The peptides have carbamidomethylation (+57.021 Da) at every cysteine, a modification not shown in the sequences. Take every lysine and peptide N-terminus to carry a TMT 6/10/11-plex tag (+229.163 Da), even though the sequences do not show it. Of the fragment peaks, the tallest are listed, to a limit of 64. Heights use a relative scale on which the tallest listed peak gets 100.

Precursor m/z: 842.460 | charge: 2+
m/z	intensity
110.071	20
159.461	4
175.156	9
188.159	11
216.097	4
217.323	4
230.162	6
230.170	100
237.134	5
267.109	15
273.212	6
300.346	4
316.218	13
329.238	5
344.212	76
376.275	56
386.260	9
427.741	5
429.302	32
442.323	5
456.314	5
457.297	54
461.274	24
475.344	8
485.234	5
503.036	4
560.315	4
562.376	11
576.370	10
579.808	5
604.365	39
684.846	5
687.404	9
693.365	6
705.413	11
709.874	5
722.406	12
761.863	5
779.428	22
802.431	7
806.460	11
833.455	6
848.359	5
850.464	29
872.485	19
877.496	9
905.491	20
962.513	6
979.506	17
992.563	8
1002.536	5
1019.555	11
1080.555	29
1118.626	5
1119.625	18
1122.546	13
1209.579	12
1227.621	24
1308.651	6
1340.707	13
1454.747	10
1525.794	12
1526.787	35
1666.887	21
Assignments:
mz,ion
230.17,intact tag
316.22,a1
344.21,b1
376.28,y1
429.30,a2
457.30,b2
475.34,y2
562.38,y3
576.37,a3
604.37,b3
687.40,b4-H2O
705.41,b4
722.41,y4
779.43,y5
833.46,parent-H2O^2+
850.46,y6
877.50,a6
905.49,b6
962.51,b7
979.51,y7
1080.56,y8
1122.55,b8
1209.58,b9
1227.62,y9
1308.65,b10
1340.71,y10
Peptide: NLFTEAGCSVK, near certain
Modifications: only the fixed ones | Elemental formula: C68[13C]8H124N16[15N]2O22S | Calculated mass: 1682.9067 Da | Share of listed intensity explained: 65% | From protein: Polypyrimidine tract-binding protein 3 (Ptbp3, Q8BHD7) | Taxon: Mus musculus | Observed mass: 1682.905 Da

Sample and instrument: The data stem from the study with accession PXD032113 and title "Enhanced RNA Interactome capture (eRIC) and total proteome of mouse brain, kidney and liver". Sample organism: Mus musculus. Sample conditions: strain: C57BL/6J; genotype: wild type. Protein digestion was performed with trypsin. Measurements were performed with Orbitrap Fusion Lumos as the instrument.